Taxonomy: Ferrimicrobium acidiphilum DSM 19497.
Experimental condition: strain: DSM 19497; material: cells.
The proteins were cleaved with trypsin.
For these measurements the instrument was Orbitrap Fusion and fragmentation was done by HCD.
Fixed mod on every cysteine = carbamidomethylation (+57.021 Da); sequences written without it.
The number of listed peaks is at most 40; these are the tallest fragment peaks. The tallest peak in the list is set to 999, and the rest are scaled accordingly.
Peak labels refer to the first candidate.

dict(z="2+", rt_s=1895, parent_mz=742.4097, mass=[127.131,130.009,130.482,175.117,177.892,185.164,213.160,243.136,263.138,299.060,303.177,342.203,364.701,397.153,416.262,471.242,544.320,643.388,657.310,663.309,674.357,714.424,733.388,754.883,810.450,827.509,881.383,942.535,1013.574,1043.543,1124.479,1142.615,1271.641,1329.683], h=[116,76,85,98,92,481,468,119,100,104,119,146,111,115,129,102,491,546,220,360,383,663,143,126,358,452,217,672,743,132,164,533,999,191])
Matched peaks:
y1: 175.117
y2: 303.177
y3: 416.262
y4: 544.320
y5: 643.388
y6: 714.424
y7: 827.509
y8: 942.535
y9: 1013.574
y10: 1142.615
b2: 213.160
b3: 342.203
b4: 471.242
b6: 657.310
a2: 185.164
internal-IE: 243.136
Suggested sequence: VIEEADLAVQIQR
Confidence: 0.99
Not ruled out: n/a
Chemical formula: C64H110N18O22
Calculated monoisotopic mass: 1482.8042 Da
Error: +0.4 ppm
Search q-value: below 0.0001